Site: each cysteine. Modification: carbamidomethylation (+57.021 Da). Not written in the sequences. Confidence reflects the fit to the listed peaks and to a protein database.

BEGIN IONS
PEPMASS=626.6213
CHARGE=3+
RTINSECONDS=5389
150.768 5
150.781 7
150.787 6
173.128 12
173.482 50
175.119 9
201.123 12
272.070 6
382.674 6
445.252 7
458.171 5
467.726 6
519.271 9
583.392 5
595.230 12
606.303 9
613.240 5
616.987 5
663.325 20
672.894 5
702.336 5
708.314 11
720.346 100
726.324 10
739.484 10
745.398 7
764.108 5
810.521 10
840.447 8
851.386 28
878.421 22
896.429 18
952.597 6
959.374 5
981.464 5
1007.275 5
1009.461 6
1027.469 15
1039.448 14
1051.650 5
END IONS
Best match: ECVSHLIGMMGGSCALR (high)
Chemical formula: C75H128N24O24S4
Error: +0.2 ppm
Matched intensity: 61%
Protein: malate dehydrogenase (NADP(+)) (NADP-mdh, Q9FNS5)
Residues: 388-404
Taxon: Chlamydomonas reinhardtii
Residues the ladder does not order: E1-H5, C14-L16
Peak identities: y1 (175.12), b2-H2O (272.07), b4-H2O (458.17), y4 (519.27), b5-H2O (595.23), y5 (606.30), b5 (613.24), y6 (663.33), y7-H2O (702.34), b6-H2O (708.31), y7 (720.35), b6 (726.32), y8 (851.39), b8-H2O (878.42), b8 (896.43), b9-H2O (1009.46), b9 (1027.47), y10 (1039.45)

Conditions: The sample analysed here came from Chlamydomonas reinhardtii. The sample: material: soluble secretome of mating gametes; extract: SDS-PAGE gel slice, tryptic digest. The enzyme used for digestion was trypsin. Instrument: Orbitrap Fusion, HCD.